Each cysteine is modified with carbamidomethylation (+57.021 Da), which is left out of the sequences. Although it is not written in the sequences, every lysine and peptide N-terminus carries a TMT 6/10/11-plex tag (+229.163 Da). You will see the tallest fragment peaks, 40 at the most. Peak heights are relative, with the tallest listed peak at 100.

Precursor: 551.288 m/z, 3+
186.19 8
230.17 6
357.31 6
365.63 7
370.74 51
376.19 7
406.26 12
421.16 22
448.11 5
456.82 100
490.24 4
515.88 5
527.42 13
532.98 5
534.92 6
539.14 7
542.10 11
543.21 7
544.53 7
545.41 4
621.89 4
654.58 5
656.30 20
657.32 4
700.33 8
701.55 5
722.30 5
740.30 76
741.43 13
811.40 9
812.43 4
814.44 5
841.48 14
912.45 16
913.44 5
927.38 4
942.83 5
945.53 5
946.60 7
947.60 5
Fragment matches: 740.30 = y7, 370.74 = y7 2+, 811.40 = y8, 406.26 = y8 2+, 527.42 = b3, 656.30 = b4, 841.48 = b6, 421.16 = b6 2+, 912.45 = b7, 456.82 = b7 2+, 722.30 = y7-H2O, 657.32 = b4 13C, 741.43 = y7 13C, 812.43 = y8 13C, 913.44 = b7 13C
Peptide matches:
* LAIEGQAPSDLGDH: 0.90
Modified residues: only the fixed ones; Theoretical neutral mass: 1650.8416 Da; Explained intensity: 71%; Bonds covered: 4 of 13

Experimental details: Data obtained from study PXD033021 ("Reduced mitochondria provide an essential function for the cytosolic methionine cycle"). Organism(s): Paratrimastix pyriformis. Conditions of this sample: material: cells; tmt channels: differential centrifugation subcellular fractions (LOPIT). Cleaved with trypsin. Setup: Orbitrap Fusion, CID. Low-resolution MS/MS; allow 0.5 m/z on fragment masses.